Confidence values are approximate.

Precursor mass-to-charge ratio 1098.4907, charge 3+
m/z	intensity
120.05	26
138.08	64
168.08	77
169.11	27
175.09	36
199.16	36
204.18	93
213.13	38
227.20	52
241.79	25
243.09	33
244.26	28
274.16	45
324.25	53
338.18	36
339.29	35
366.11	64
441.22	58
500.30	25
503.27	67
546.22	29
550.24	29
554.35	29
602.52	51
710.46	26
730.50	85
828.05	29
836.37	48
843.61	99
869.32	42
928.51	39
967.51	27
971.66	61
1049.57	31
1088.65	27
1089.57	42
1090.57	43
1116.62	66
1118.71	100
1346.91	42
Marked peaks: none made
Top candidate: no peptide assigned

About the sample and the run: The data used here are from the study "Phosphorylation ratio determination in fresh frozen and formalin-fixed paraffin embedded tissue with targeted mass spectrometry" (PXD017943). Sample from Homo sapiens. Recorded for this sample: material: formalin-fixed paraffin-embedded brain tissue; clinical group: glioblastoma multiforme. The instrument in this experiment was Orbitrap Fusion Lumos. The fragment scans are low resolution (about ±0.5 m/z).